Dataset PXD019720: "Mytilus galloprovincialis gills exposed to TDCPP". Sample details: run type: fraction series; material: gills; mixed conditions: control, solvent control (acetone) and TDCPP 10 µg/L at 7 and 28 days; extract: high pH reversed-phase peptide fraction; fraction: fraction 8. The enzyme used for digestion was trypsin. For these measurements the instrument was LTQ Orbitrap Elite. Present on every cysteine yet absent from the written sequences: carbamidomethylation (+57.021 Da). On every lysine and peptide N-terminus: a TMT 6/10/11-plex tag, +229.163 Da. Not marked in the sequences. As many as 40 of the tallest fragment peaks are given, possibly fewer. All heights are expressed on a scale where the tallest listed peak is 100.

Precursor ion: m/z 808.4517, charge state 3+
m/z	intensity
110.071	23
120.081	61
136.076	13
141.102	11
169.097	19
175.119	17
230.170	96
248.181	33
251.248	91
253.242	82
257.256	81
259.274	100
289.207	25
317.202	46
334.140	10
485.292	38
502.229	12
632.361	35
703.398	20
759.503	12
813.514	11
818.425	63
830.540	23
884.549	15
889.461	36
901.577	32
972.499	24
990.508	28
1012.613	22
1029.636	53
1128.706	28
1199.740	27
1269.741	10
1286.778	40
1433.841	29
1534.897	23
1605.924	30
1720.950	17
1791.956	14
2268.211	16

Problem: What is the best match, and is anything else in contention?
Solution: SPAFADATFSAVQAALNKR, 0.99

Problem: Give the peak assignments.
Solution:
| m/z | ion |
|---|---|
| 120.08 | imm F |
| 141.10 | int. PA-CO |
| 169.10 | int. PA |
| 175.12 | y1 |
| 230.17 | intact tag |
| 289.21 | a1 |
| 317.20 | b1 |
| 334.14 | int. FAD |
| 485.29 | b3 |
| 502.23 | int. PAFAD |
| 632.36 | b4 |
| 703.40 | b5 |
| 759.50 | y4 |
| 813.51 | y5-NH3 |
| 818.43 | b6 |
| 830.54 | y5 |
| 884.55 | y6-NH3 |
| 889.46 | b7 |
| 901.58 | y6 |
| 972.50 | b8-H2O |
| 990.51 | b8 |
| 1012.61 | y7-NH3 |
| 1029.64 | y7 |
| 1128.71 | y8 |
| 1199.74 | y9 |
| 1269.74 | y10-NH3 |
| 1286.78 | y10 |
| 1433.84 | y11 |
| 1534.90 | y12 |
| 1605.92 | y13 |
| 1720.95 | y14 |

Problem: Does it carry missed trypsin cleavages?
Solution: 1; cleavage was missed after K18.